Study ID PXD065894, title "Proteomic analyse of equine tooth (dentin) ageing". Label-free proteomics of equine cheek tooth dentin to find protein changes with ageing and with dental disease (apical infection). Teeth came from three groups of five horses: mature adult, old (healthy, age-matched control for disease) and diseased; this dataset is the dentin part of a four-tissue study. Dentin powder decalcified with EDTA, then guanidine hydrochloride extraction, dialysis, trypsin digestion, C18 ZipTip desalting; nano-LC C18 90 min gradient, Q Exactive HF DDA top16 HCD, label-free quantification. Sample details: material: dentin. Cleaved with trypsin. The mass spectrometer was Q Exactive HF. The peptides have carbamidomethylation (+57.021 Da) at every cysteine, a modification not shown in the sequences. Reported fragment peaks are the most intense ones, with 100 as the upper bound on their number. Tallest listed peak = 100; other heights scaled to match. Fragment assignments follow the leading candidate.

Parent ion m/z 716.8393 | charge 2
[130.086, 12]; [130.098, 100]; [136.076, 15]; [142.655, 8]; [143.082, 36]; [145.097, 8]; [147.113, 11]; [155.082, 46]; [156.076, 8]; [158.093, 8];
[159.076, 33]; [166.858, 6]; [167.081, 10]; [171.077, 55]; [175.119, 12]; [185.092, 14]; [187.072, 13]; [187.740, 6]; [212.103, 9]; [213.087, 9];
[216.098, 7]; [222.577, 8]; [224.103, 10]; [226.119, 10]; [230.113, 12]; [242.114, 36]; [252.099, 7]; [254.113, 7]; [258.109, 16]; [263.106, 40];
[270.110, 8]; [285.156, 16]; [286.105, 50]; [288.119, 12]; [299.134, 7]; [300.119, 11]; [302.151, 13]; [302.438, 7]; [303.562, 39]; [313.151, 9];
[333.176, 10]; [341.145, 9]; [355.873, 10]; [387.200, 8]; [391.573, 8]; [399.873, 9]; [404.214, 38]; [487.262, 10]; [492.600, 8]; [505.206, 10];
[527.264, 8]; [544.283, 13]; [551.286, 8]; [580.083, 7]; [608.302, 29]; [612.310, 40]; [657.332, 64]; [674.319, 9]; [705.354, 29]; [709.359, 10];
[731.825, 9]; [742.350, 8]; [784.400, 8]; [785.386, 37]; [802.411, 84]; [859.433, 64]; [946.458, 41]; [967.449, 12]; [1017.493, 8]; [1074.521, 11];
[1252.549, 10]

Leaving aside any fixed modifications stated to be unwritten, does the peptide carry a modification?
No, none.

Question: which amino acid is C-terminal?
Lysine (K)

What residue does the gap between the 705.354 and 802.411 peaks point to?
Observed difference: 97.057. Matching residue: proline (P). Residue mass: 97.053.

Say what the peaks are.
y8 = 802.411; y9 = 859.433; y10 = 946.458; y4 = 404.214; y8-NH3 = 785.386; int(SGP) = 242.114; y7 = 705.354; y6 = 608.302; b3 = 258.109; int(PGF) = 302.151; y1-NH3 = 130.086; int(GET) = 288.119; a3 = 230.113; y12 = 1074.521; y1 = 147.113; y3 = 333.176; int(SGP-H2O) = 224.103; int(ASGP) = 313.151; b4-H2O = 341.145; y5 = 551.286; y8-H2O = 784.400; int(GET-H2O) = 270.110; y11 = 1017.493; int(PPGFAG) = 527.264; int(GAS) = 216.098

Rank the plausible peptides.
AGETGASGPPGFAGEK (prob. 0.99)

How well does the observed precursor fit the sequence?
m/z (calc) = 716.8388; error = +0.7 ppm.

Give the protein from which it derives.
Collagen type I alpha 2 chain (COL1A2, F6RTI8), residues 829 to 844.

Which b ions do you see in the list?
b3.